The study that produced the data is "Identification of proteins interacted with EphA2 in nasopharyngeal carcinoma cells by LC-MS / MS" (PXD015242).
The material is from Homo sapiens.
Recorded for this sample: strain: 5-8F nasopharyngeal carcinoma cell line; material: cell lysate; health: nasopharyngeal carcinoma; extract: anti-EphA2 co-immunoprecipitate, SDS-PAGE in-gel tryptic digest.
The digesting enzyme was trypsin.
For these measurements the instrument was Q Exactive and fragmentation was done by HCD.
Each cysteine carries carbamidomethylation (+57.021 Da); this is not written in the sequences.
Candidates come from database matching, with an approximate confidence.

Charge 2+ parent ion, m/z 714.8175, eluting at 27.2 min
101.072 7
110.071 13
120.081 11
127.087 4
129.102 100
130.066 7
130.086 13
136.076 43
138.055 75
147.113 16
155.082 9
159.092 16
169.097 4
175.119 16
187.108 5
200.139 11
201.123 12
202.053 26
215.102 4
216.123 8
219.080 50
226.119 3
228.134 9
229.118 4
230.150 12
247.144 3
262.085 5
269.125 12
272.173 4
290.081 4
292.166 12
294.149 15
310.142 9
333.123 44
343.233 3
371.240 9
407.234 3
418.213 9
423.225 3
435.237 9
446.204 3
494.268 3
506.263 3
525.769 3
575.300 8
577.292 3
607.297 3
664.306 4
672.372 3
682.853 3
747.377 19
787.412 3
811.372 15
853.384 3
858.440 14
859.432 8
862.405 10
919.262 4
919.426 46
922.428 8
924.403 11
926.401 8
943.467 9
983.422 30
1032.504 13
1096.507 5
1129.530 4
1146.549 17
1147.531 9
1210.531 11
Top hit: AM[Oxidation]NLGDFNDIM[Oxidation]R (confidence 0.99)
Mods: oxidation on M2 and oxidation on M11 | Molecular formula: C58H93N17O21S2 | Calculated mass: 1427.6173 Da | Mass error: +2.2 ppm | Matched intensity: 39% | Backbone bonds with an ion: 8 of 11 | Source protein: Trinucleotide repeat-containing gene 6B protein (TNRC6B, Q9UPQ9) | Residues whose order the peaks leave open: A1-M2, N8-D9, I10-M11
Annotation:
ion	m/z
Imm-F	120.081
b2-64	155.082
y1	175.119
b2	219.080
b3-64	269.125
b3	333.123
y3-64	371.240
y3-17	418.213
y3	435.237
b4	446.204
y5	664.306
y6-64	747.377
y6	811.372
y7-64	862.405
y8-64	919.426
y7	926.401
y8	983.422
y9-64	1032.504
y9	1096.507
y10-64	1146.549
y10	1210.531